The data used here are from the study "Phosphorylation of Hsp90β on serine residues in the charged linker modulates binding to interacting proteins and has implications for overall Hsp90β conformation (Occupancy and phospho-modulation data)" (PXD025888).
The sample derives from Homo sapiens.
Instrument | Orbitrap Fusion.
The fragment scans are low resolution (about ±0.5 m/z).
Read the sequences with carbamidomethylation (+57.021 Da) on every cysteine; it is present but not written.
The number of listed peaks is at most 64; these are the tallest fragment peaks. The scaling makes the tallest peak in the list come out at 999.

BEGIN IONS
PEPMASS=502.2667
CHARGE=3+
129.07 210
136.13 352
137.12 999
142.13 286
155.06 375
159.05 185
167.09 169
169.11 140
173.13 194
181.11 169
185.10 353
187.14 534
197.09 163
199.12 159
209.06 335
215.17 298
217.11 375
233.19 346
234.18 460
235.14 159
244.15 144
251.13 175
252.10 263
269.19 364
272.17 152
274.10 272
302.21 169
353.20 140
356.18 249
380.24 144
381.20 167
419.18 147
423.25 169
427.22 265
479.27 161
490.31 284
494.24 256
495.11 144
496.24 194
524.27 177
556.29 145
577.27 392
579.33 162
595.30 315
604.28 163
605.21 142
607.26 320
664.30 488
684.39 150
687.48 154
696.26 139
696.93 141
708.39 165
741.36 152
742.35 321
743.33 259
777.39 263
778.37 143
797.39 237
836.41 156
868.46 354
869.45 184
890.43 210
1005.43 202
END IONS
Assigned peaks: 137.12 = y1-H2O; 187.14 = a2; 155.06 = y1; 269.19 = y2; 868.46 = y8; 215.17 = b2; 427.22 = y4; 252.10 = y2-NH3; 356.18 = y3; 797.39 = y7; 1005.43 = y9; 496.24 = p-H2O^3+; 869.45 = y8 isotope; 251.13 = y2-H2O; 302.21 = a3; 708.39 = b7; 197.09 = b2-H2O; 684.39 = y6; 556.29 = y5; 696.26 = y13^2+
Possible sequences:
1. ITDGLHALQEASNK[Label:13C(6)15N(2)] - 99%
Modified residues: a heavy SILAC label on K14
Formula: C57[13C]6H105N17[15N]2O23
Calculated monoisotopic mass: 1503.7773 Da
Precursor error: +0.7 ppm
Cleavages seen: 11 of 13
Protein match: Structural maintenance of chromosomes protein 2 (SMC2, O95347)
Protein's organism: Homo sapiens
Observed mass: 1503.778 Da